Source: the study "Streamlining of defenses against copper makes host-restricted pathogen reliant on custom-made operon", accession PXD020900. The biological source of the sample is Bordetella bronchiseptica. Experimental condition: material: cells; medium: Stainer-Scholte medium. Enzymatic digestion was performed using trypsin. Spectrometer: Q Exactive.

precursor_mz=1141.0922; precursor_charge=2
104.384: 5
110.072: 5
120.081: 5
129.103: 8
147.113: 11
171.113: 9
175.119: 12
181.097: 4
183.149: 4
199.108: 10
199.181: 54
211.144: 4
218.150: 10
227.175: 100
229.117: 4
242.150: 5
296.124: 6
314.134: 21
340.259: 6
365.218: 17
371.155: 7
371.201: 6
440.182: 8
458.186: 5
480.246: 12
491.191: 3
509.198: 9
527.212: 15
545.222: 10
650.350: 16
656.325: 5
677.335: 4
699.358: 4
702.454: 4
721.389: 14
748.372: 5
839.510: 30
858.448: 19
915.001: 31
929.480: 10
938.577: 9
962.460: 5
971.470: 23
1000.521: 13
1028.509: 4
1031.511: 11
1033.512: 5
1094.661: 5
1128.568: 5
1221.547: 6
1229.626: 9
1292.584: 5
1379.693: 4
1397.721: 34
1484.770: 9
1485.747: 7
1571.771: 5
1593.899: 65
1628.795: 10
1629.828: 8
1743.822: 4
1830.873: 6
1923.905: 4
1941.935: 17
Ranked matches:
  ILIPTDGSSPATQAAHAGIDFAK	0.99
Modified residues: none; Molecular formula: C101H161N27O33; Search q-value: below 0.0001; Protein match: Universal stress family protein (L490_0741, A0ABR4RGP6); Position in protein: 5-27; Organism: Bordetella bronchiseptica; Observed mass: 2280.170 Da
Marked peaks:
110.072 → immonium H
120.081 → immonium F
129.103 → y1-H2O
147.113 → y1
171.113 → internal-GI
181.097 → internal-PT-H2O
183.149 → internal-IP-CO
199.108 → internal-PT
199.181 → a2
211.144 → internal-IP
218.150 → y2
227.175 → b2
229.117 → internal-ID
242.150 → internal-AGI
296.124 → internal-PTD-H2O
314.134 → internal-PTD
340.259 → b3
365.218 → y3
371.155 → internal-PTDG
458.186 → internal-PTDGS
480.246 → y4
545.222 → internal-PTDGSS
650.350 → y6
699.358 → y14 2+
721.389 → y7
858.448 → y8
929.480 → y9
962.460 → y20-H2O 2+
971.470 → y20 2+
1000.521 → y10
1128.568 → y11
1229.626 → y12
1379.693 → y14-H2O
1397.721 → y14
1484.770 → y15
1571.771 → y16
1628.795 → y17
1743.822 → y18
1923.905 → y20-H2O
1941.935 → y20